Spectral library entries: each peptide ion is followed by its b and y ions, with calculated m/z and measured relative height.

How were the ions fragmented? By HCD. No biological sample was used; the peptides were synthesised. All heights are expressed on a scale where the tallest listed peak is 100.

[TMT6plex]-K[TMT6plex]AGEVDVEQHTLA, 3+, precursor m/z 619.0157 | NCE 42
203.139 = 1 <y2>;
294.218 = 3 <b1++>;
329.736 = 2 <b2++>;
358.247 = 3 <b3++>;
422.768 = 17 <b4++>;
472.302 = 7 <b5++>;
529.816 = 100 <b6++>;
579.350 = 18 <b7++>;
587.428 = 2 <b1>;
643.871 = 22 <b8++>;
707.901 = 7 <b9++>;
844.529 = 2 <b4>;
1058.625 = 4 <b6>;
1286.736 = 2 <b8>

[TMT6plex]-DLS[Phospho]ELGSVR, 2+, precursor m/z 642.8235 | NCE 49
175.119 = 100 <y1>;
274.187 = 10 <y2>;
345.197 = 95 <b1>;
361.219 = 7 <y3>;
418.241 = 12 <y4>;
458.281 = 19 <b2>;
531.325 = 27 <y5>;
660.367 = 5 <y6>

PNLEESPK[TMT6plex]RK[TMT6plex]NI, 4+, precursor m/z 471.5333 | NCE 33
212.103 = 11 <b2>;
325.187 = 1 <b3>;
405.276 = 1 <y6+++>;
434.287 = 8 <y7+++>;
477.301 = 14 <y8+++>;
520.315 = 25 <y9+++>;
558.010 = 52 <y10+++>;
584.677 = 8 <b11+++>;
596.024 = 100 <y11+++>;
779.969 = 2 <y9++>

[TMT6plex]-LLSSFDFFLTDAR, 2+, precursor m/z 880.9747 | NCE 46
175.119 = 40 <y1>;
246.156 = 100 <y2>;
343.254 = 45 <b1>;
361.183 = 4 <y3>;
456.338 = 17 <b2>;
462.231 = 2 <y4>;
543.370 = 12 <b3>;
575.315 = 2 <y5>;
630.402 = 10 <b4>;
722.383 = 1 <y6>;
777.471 = 2 <b5>;
869.452 = 8 <y7>;
892.498 = 31 <b6>;
1039.566 = 3 <b7>